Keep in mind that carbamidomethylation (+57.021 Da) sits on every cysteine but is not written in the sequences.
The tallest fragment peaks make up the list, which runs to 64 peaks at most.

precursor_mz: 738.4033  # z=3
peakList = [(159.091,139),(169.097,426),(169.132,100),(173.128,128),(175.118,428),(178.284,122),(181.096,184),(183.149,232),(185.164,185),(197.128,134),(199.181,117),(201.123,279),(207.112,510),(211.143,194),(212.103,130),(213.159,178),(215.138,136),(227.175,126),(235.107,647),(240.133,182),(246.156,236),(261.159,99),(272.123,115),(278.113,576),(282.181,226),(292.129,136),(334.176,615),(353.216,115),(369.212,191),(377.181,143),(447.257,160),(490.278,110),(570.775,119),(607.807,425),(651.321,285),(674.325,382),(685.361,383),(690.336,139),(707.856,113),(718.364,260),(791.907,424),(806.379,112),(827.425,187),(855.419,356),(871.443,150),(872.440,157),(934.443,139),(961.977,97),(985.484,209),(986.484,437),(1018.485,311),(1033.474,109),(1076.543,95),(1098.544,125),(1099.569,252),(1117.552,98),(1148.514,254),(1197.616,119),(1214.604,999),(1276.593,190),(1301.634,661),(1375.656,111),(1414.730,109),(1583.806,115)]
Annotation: 175.118 = y1 +R, 490.278 = y4 +PAF, 718.364 = y6 +NN, 855.419 = y7 +H, 1018.485 = y8 +Y, 1117.552 = y9 +V, 1214.604 = y10 +P, 607.807 = y10(2+), 1301.634 = y11 +S, 651.321 = y11(2+), 1414.730 = y12 +I, 707.856 = y12(2+), 791.907 = y14(2+) +PA, 827.425 = y15(2+) +A, 235.107 = b2 +SF, 334.176 = b3 +V, 447.257 = b4 +L, 207.112 = a2, 169.097 = int AP, 169.132 = int PV-CO, 173.128 = int IS-CO, 185.164 = int VL-CO, 197.128 = int PV, 199.181 = int LL-CO, 201.123 = int IS, 212.103 = int NP, 213.159 = int VL, 227.175 = int LL, 240.133 = int APA, 282.181 = int LAP, 353.216 = int LAPA, 369.212 = int PAIS
First choice: SFVLLAPAISPVYHNNPAFR [firm, 99%]
Modified residues: none; Chemical formula: C105H157N27O26; Monoisotopic mass: 2212.1793 Da; Matched intensity: 61%; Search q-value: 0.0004; Precursor neutral mass: 2212.188 Da

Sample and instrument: The digestion used trypsin. Instrument used: Orbitrap Fusion Lumos.